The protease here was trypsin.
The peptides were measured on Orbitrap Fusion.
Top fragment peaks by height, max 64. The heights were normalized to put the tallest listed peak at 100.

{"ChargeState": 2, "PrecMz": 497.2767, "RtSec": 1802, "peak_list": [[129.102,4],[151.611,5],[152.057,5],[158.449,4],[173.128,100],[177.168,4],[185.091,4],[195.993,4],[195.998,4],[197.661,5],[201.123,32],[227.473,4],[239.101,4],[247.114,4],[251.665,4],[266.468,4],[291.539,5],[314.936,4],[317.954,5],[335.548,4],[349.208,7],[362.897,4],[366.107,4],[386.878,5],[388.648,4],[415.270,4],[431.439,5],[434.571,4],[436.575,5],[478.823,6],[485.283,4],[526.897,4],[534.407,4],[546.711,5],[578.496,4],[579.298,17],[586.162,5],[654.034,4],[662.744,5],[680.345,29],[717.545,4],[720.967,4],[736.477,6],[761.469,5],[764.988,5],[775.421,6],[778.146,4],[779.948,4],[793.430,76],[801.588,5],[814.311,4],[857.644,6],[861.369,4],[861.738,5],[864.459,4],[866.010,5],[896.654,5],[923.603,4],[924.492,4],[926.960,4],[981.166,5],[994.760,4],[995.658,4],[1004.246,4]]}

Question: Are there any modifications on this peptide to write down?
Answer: No modifications to list.

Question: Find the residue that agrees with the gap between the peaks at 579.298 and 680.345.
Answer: The gap is 101.047, which matches threonine (T), residue mass 101.048.

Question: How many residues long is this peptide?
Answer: It has 9 residues.

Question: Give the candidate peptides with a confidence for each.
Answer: TVLTTETTK 0.99

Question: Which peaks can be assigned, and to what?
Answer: y1-H2O (129.102), a2 (173.128), b2 (201.123), y3 (349.208), y5 (579.298), y6 (680.345), y7-H2O (775.421), y7 (793.430)

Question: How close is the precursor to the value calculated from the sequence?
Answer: -0.1 ppm, based on a calculated m/z of 497.2768.

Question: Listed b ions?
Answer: b2.

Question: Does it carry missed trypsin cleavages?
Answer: Missed sites: 0.

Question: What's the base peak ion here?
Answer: The peak at m/z 173.128 belongs to a2, i.e. the first 2 residues (TV), charge 1+, minus CO.